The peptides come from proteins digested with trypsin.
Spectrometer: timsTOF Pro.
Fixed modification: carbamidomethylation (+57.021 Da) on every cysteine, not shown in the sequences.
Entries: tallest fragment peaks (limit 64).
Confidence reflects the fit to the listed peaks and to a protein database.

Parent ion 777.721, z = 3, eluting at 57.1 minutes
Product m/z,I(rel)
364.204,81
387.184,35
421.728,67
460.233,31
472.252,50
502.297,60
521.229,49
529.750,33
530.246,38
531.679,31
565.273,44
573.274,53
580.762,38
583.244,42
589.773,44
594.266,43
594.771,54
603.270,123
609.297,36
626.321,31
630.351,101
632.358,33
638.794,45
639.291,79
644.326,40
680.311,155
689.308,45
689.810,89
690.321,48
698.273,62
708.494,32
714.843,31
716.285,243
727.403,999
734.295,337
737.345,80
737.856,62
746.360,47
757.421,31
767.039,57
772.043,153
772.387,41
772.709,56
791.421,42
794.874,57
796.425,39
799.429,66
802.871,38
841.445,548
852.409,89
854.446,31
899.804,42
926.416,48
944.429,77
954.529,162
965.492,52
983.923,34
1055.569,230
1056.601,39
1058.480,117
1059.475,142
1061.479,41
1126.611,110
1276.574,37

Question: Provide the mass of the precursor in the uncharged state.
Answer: A neutral mass of 2330.141 Da follows from (m/z − 1.00728) × 3.

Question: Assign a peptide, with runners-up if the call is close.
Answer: EKEESMPINFATLNPQEVVR [very strong, 99%]

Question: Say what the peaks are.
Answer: {"y6^2": 364.204, "b3": 387.184, "int. PINF": 472.252, "y4": 502.297, "b9-NH3^2": 521.229, "b10-H2O^2": 594.266, "b10-H2O^2 M+1": 594.771, "b10^2": 603.270, "y5": 630.351, "b11^2": 638.794, "b12-H2O^2": 680.311, "b12^2": 689.308, "b6-H2O": 716.285, "y6": 727.403, "b6": 734.295, "b13-NH3^2": 737.345, "prec-NH3^3": 772.043, "y14^2": 799.429, "b14^2": 802.871, "y7": 841.445, "b8-H2O": 926.416, "b8": 944.429, "y8": 954.529, "y9": 1055.569, "b9": 1058.480, "b9 M+1": 1059.475, "y10": 1126.611, "b11": 1276.574}

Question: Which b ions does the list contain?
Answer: b3, b6, b8, b9, b10, b11, b12 and b14.

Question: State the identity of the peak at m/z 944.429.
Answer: The ion observed at m/z 944.429 is b8. It represents the first 8 residues (EKEESMPI), charge 1+.

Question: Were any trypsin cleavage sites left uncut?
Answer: 1, after K2.